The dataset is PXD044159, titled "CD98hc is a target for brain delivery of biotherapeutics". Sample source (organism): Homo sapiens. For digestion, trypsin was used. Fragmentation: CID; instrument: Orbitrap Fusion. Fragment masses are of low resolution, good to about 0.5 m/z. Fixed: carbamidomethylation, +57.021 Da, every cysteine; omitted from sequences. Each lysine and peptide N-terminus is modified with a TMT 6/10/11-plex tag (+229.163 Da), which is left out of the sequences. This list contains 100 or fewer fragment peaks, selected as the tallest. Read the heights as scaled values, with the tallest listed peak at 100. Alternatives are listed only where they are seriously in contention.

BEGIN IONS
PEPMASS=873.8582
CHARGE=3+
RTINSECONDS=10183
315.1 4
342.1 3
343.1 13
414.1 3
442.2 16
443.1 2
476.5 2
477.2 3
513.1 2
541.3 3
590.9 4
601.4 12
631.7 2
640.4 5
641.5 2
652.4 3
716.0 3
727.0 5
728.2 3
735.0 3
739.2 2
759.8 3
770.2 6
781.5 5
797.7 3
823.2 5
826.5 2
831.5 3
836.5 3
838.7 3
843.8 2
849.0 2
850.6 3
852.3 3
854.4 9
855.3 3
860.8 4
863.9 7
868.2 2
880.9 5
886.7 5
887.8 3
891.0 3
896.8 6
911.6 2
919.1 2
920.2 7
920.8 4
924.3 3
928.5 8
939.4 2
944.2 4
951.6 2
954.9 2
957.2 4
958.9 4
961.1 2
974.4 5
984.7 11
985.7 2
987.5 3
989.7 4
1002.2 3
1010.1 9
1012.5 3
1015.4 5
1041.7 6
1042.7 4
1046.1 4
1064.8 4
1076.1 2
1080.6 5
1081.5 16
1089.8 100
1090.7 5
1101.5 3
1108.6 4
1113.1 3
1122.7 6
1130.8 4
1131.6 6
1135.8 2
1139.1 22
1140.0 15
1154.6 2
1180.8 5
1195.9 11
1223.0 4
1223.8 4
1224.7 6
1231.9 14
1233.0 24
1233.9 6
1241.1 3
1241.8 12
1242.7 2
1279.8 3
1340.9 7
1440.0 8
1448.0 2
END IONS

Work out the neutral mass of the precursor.
2618.553 Da, where the mass equals 3 times (m/z − 1.00728).

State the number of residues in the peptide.
Residues: 21.

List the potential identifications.
IVPLENGEVVVSLINGRPGAK (confident)

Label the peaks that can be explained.
y4+ at 601.4, y7+ at 928.5, y8+ at 1041.7, y10+ at 1241.8, y11+ at 1340.9, y12+ at 1440.0, y17++ at 984.7, y19++ at 1089.8, y20++ at 1139.1, b1+ at 343.1, b2+ at 442.2, b4+ at 652.4, b5+ at 781.5, b8+ at 1081.5, b9+ at 1180.8, b10+ at 1279.8, b17++ at 1010.1, y15-H2O++ or y15-NH3++ at 854.4, b2+ isotope at 443.1, y8+ isotope at 1042.7, y10+ isotope at 1242.7

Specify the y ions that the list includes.
y4, y7, y8, y10, y11, y12, y17, y19 and y20.

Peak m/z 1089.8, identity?
Ion: y19++. m/z: 1089.8. Corresponds to the last 19 residues (PLENGEVVVSLINGRPGAK), charge 2+.

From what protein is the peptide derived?
Laminin subunit alpha-3 (LAMA3, Q16787), residues 221 to 241.

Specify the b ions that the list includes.
b1, b2, b4, b5, b8, b9, b10 and b17.